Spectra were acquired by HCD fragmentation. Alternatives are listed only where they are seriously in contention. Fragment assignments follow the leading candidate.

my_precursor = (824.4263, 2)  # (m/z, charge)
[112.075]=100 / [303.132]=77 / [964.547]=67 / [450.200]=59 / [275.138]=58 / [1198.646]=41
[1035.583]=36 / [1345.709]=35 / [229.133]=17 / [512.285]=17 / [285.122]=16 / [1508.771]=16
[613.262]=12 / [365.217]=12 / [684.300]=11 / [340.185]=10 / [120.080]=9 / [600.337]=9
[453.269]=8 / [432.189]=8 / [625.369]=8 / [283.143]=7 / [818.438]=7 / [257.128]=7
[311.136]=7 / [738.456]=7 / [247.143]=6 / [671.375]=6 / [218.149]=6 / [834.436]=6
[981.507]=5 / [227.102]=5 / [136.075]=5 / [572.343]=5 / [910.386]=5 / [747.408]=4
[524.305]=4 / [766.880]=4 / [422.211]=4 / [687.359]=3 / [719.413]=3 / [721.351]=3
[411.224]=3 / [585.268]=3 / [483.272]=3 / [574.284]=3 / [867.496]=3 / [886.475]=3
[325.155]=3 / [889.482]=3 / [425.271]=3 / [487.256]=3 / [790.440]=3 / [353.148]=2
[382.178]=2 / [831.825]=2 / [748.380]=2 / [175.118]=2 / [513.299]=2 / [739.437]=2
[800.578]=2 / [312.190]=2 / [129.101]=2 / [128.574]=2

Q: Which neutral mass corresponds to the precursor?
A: 1646.838 Da; that is (m/z − 1.00728) times 2.

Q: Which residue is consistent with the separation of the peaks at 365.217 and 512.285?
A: The match is phenylalanine (F): gap 147.068, residue mass 147.068.

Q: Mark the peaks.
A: y2+ = 218.149, y3+ = 365.217, y4+ = 512.285, y5+ = 625.369, y6+ = 738.456, y7+ = 867.496, y8+ = 964.547, y9+ = 1035.583, y10+ = 1198.646, y11+ = 1345.709, y12+ = 1508.771, b2+ = 303.132, b3+ = 450.200, b4+ = 613.262, b5+ = 684.300, b7+ = 910.386, y1-H2O+ = 129.101, b2-H2O+ = 285.122, b3-H2O+ = 432.189, a1+ = 112.075, a2+ = 275.138, a4+ = 585.268, internal-PE = 227.102, internal-YF-CO = 283.143, internal-YF = 311.136, internal-PEL = 340.185, internal-FYA = 382.178, internal-APEL = 411.224, internal-PELL = 453.269, internal-PELLF = 600.337, internal-PELLFF = 747.408, imm(F) = 120.080, imm(Y) = 136.075

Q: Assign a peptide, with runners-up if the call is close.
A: [Acetyl]-PYFYAPELLFFAK
Chance of being right: 0.99

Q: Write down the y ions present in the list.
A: y2, y3, y4, y5, y6, y7, y8, y9, y10, y11 and y12.

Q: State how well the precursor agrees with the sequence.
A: The calculated m/z comes out at 824.4265, for an error of -0.3 ppm.